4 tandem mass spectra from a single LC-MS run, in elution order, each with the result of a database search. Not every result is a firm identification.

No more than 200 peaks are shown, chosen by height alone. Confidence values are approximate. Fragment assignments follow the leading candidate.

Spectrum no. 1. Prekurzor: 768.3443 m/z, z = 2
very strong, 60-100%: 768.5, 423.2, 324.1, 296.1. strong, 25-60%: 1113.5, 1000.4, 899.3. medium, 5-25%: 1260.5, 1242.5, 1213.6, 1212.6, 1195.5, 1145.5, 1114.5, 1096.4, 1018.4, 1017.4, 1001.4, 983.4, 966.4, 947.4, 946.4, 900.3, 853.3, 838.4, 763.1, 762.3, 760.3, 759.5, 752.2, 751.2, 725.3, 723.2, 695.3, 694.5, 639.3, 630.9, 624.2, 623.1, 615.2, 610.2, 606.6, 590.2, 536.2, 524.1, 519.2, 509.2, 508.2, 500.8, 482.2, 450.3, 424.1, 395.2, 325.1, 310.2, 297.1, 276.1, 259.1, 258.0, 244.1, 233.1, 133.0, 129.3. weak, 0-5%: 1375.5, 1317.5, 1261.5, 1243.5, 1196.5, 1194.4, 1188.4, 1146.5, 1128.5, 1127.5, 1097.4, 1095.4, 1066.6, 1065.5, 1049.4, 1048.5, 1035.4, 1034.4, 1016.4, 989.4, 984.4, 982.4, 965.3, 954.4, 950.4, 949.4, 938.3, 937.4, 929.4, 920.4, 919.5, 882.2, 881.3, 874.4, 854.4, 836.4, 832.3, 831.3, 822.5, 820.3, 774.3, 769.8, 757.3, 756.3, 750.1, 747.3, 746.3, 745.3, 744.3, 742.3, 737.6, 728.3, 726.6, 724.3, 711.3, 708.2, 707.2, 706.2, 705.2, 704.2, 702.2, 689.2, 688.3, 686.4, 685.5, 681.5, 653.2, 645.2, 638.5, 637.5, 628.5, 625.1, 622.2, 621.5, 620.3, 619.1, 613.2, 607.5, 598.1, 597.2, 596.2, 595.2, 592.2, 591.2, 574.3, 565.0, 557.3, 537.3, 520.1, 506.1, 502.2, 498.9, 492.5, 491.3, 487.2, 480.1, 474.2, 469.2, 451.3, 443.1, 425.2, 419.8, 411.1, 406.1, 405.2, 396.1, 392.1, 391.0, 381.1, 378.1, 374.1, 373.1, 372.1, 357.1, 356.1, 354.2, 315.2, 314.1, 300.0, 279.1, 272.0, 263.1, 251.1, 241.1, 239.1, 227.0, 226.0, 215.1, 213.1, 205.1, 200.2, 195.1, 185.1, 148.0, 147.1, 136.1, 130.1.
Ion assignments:
y2+	276.1
y3+	391.0
y4+	519.2
y5+	590.2
y6+	705.2
y7+	762.3
y8+	899.3
y9+	1000.4
y9++	500.8
y10+	1113.5
y11+	1212.6
b2+	324.1
b3+	423.2
b4+	536.2
b6+	774.3
b7+	831.3
b8+	946.4
b9+	1017.4
b10+	1145.5
b11+	1260.5
b11++	630.9
y2-H2O+	258.0
y2-NH3+	259.1
y3-NH3+	374.1
y7-H2O+	744.3
y8-H2O+	881.3
y9-H2O+	982.4
y9-NH3+	983.4
y10-H2O+	1095.4
y10-NH3+	1096.4
y11-NH3+	1195.5
b3-H2O+	405.2
b6-H2O+	756.3
b10-H2O+	1127.5
b11-H2O+	1242.5
a1+	133.0
a2+	296.1
a3+	395.2
prec-H2O++	759.5
imm(Y)	136.1
y3+ iso1	392.1
b3+ iso1	424.1
y4+ iso1	520.1
b4+ iso1	537.3
y5+ iso1	591.2
b6-H2O+ iso1	757.3
y7+ iso1	763.1
y8+ iso1	900.3
b8+ iso1	947.4
y9-NH3+ iso1	984.4
y9+ iso1	1001.4
b9+ iso1	1018.4
y10-NH3+ iso1	1097.4
y10+ iso1	1114.5
b10+ iso1	1146.5
y11-NH3+ iso1	1196.5
y11+ iso1	1213.6
b11+ iso1	1261.5
Call: C(cam)YVITHGDAKDQE
How sure: 99%
Modifications: carbamidomethylation on C1
Chemical formula: C64H98N18O24S
Precursor mass error: +1.2 ppm
Bonds covered: 10 of 12
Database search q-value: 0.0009

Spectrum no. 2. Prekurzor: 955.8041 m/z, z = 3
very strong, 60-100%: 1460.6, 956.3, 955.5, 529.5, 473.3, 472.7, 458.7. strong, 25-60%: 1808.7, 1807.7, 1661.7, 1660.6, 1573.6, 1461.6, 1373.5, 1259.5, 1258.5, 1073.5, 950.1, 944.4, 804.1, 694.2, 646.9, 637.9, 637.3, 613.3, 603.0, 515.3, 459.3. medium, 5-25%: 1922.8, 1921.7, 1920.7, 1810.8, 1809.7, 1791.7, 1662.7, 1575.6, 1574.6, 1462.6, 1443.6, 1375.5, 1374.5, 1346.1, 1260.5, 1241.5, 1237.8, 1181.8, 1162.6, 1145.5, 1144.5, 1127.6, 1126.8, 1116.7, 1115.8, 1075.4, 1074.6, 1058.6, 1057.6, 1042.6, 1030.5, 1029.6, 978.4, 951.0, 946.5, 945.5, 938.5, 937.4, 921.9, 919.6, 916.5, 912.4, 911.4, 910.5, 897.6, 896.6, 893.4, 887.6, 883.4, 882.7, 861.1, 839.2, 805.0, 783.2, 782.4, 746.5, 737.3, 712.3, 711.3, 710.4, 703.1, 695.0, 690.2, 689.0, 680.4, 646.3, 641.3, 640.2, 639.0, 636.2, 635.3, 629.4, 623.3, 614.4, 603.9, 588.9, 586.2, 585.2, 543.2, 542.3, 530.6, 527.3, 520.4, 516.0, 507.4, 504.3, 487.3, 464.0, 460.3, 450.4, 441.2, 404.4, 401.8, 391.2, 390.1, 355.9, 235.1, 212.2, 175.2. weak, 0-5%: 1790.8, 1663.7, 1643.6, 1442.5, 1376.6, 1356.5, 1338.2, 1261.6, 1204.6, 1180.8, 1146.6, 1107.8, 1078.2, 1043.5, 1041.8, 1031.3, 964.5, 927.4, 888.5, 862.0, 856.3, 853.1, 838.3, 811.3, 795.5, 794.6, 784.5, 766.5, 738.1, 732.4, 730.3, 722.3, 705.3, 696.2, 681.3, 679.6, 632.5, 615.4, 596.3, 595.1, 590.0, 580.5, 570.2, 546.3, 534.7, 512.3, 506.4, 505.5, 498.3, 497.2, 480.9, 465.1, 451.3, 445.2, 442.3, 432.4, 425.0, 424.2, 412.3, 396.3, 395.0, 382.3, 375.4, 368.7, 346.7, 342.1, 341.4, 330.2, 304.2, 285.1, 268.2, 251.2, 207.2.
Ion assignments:
y1+	175.2
y3+	391.2
y4+	504.3
y5+	635.3
y6+	782.4
y7+	910.5
y8+	1073.5
y9+	1144.5
y10+	1259.5
y11+	1374.5
y14+	1661.7
y15+	1808.7
y16+	1921.7
y20++	1162.6
b2+	285.1
b4+	542.3
b5+	613.3
b6+	710.4
b6++	355.9
b7++	404.4
b8+	944.4
b8++	472.7
b9+	1057.6
b9++	529.5
b10+	1204.6
b10++	603.0
b11++	646.3
b12++	703.1
b13++	746.5
b14++	804.1
b17++	978.4
b18++	1042.6
b20++	1181.8
b23++	1346.1
y10-H2O+	1241.5
b2-NH3+	268.2
b8-NH3+	927.4
y22+++ or b15++	861.1
prec-H2O+++	950.1
y4+ iso1	505.5
b4+ iso1	543.2
b5+ iso1	614.4
y5+ iso1	636.2
b6+ iso1	711.3
y6+ iso1	783.2
y7+ iso1	911.4
b8+ iso1	945.5
b9+ iso1	1058.6
y8+ iso1	1074.6
y9+ iso1	1145.5
y10+ iso1	1260.5
y11+ iso1	1375.5
y14+ iso1	1662.7
y15+ iso1	1809.7
y16+ iso1	1922.8
Call: KRQEAPPHIFSISDN(deam)AYQFMLTDR
How sure: 60%
Not ruled out: KRQEAPPHIFSISDNAYQ(deam)FMLTDR (30%)
The doubt is over which residue is modified.

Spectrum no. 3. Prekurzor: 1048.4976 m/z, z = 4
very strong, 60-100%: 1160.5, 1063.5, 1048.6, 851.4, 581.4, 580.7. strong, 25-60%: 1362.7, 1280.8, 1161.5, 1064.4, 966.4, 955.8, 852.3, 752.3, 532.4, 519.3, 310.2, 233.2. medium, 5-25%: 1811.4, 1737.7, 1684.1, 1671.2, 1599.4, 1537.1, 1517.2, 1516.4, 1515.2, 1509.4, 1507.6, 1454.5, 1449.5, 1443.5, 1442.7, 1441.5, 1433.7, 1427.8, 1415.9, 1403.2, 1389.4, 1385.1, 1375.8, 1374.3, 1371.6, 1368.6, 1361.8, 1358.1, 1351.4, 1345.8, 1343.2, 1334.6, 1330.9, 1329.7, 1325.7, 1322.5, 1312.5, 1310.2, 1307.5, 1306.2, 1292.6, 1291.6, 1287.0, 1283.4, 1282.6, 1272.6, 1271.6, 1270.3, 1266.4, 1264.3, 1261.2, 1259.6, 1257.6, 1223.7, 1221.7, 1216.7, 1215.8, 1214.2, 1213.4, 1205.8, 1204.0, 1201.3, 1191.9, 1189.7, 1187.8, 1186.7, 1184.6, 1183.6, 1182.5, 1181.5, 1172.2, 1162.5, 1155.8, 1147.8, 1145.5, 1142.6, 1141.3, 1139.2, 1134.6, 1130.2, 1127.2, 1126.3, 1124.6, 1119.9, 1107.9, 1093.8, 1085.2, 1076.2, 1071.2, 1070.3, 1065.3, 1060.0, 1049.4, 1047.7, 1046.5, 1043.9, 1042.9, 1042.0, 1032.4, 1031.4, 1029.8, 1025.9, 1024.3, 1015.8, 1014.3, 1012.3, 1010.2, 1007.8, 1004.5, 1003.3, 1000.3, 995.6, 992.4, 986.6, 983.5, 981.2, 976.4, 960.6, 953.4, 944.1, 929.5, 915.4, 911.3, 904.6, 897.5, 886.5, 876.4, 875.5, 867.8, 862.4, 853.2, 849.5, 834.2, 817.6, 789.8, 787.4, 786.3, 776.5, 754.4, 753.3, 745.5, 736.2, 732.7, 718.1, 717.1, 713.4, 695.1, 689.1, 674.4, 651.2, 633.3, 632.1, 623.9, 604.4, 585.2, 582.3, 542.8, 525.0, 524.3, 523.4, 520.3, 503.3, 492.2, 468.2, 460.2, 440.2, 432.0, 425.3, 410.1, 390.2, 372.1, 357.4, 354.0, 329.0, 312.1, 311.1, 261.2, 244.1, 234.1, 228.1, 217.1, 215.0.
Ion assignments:
y2+	310.2
y4+	524.3
y7+	752.3
y8+	851.4
y9+	966.4
y10+	1063.5
y10++	532.4
y11+	1160.5
y11++	580.7
y12+	1307.5
y20++	1126.3
b2+	261.2
b3+	390.2
b24++	1442.7
b25++	1516.4
b3-H2O+	372.1
a2+	233.2
y24++ or b22++	1371.6
y7+ iso1	753.3
y8+ iso1	852.3
y10+ iso1	1064.4
y11+ iso1	1161.5
Call: FLEELLTTQCDRFSQEEIKNMWAAFPPDVGGNVDYK
How sure: 90%
Modifications: none
Chemical formula: C188H280N46O59S2
Precursor mass error: -3.6 ppm
Bonds covered: 11 of 35
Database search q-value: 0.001

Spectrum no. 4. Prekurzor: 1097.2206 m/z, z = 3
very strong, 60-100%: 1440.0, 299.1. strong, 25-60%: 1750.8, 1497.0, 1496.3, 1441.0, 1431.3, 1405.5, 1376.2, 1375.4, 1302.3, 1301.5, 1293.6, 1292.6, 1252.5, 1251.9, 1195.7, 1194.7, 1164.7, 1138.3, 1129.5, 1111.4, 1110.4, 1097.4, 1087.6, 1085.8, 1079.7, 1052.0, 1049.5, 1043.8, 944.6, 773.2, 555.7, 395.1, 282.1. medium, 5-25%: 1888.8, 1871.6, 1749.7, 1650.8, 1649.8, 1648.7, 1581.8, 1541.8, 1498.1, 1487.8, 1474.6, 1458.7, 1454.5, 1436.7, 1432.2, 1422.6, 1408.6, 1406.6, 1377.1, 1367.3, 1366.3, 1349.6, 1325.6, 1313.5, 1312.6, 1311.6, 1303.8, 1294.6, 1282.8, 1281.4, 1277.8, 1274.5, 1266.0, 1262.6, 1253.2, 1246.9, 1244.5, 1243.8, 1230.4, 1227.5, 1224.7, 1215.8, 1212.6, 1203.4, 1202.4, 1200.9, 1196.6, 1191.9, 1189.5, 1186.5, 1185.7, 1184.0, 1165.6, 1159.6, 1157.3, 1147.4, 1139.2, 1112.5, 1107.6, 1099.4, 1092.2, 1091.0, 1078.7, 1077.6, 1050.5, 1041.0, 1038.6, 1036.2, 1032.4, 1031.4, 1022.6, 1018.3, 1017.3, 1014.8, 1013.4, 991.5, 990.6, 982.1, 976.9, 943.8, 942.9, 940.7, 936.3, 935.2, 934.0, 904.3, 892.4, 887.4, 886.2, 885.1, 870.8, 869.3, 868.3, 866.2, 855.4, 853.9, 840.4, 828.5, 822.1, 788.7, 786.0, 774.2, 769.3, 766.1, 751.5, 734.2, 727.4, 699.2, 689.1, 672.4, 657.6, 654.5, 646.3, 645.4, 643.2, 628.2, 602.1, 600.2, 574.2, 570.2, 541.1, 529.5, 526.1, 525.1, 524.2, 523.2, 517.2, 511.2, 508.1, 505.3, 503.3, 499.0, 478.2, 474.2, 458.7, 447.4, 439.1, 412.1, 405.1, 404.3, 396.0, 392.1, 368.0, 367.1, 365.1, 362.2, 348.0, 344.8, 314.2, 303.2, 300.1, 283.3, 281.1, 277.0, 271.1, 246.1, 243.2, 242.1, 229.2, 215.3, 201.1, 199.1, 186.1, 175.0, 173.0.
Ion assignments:
y1+	175.0
y2+	246.1
y3+	303.2
y5+	517.2
y6+	645.4
y7+	773.2
y9+	1049.5
y10+	1164.7
y11+	1292.6
y14+	1649.8
y15+	1750.8
y16++	944.6
y18++	1052.0
y19++	1087.6
y20++	1138.3
y21++	1194.7
y22++	1252.5
y24++	1375.4
y25++	1440.0
y26++	1496.3
b3+	299.1
b4+	412.1
b17++	942.9
y6-NH3+	628.2
b3-H2O+	281.1
b3-NH3+	282.1
b4-NH3+	395.1
b5-H2O+	523.2
b5-NH3+	524.2
b4-NH3+ iso1	396.0
y6+ iso1	646.3
y7+ iso1	774.2
y9+ iso1	1050.5
y10+ iso1	1165.6
y11+ iso1	1293.6
y14+ iso1	1650.8
Call: QGLLEFVDITATNHTN(deam)EIQDYLQQLTGAR
How sure: 65%
Not ruled out: QGLLEFVDITATNHTNEIQ(deam)DYLQQLTGAR (25%); QGLLEFVDITATN(deam)HTNEIQDYLQQLTGAR (5%)
The doubt is over which residue is modified.

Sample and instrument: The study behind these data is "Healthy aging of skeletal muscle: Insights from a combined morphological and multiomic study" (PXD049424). Sample from Homo sapiens. Protease: trypsin. Instrument: Orbitrap Fusion Lumos (fragmentation by HCD). Fragments were measured at unit resolution, so match them within 0.5 m/z.